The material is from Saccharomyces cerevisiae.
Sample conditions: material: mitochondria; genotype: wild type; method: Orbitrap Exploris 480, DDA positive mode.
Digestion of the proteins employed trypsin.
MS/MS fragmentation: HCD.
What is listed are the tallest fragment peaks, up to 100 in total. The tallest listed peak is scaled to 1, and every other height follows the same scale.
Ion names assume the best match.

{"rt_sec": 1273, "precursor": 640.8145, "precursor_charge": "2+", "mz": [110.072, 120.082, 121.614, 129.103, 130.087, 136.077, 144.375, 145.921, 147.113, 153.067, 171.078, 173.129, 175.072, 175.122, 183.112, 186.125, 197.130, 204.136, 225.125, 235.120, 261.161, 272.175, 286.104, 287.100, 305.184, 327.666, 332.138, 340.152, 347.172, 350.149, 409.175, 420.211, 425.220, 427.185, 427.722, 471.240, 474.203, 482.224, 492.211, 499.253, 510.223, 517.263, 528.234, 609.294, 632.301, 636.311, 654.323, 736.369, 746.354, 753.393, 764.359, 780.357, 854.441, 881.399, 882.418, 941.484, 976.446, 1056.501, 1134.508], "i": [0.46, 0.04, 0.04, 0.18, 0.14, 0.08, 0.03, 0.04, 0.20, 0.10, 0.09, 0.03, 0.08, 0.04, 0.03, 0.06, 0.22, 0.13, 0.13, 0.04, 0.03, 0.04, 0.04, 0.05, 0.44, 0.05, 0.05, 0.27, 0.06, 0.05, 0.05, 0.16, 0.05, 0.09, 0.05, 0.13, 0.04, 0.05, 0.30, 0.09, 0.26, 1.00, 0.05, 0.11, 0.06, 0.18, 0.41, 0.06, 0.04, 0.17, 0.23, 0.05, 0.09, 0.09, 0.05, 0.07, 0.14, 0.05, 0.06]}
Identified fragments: 147.113 -> y1 +K, 204.136 -> y2 +G, 305.184 -> y3 +T, 420.211 -> y4 +D, 517.263 -> y5 +P, 654.323 -> y6 +H, 327.666 -> y6²⁺, 753.393 -> y7 +V, 854.441 -> y8 +T, 427.722 -> y8²⁺, 941.484 -> y9 +S, 471.240 -> y9²⁺, 1056.501 -> y10 +D, 225.125 -> b2 +[Gln->pyro-Glu]-QL, 340.152 -> b3 +D, 427.185 -> b4 +S, 528.234 -> b5 +T, 764.359 -> b7 +VH, 976.446 -> b9 +PD, 1134.508 -> b11 +TG, 129.103 -> y1-H2O, 130.087 -> y1-NH3, 186.125 -> y2-H2O, 499.253 -> y5-H2O, 636.311 -> y6-H2O, 736.369 -> y7-NH3, 409.175 -> b4-H2O, 510.223 -> b5-H2O, 609.294 -> b6-H2O, 746.354 -> b7-H2O, 197.130 -> a2, 632.301 -> prec-NH3²⁺, 235.120 -> internal HP, 350.149 -> internal HPD, 425.220 -> internal STVH, 110.072 -> imm. H
Match: [Gln->pyro-Glu]-QLDSTVHPDTGK 0.99
Bond coverage: 10 of 11 | Measured neutral mass: 1279.614 Da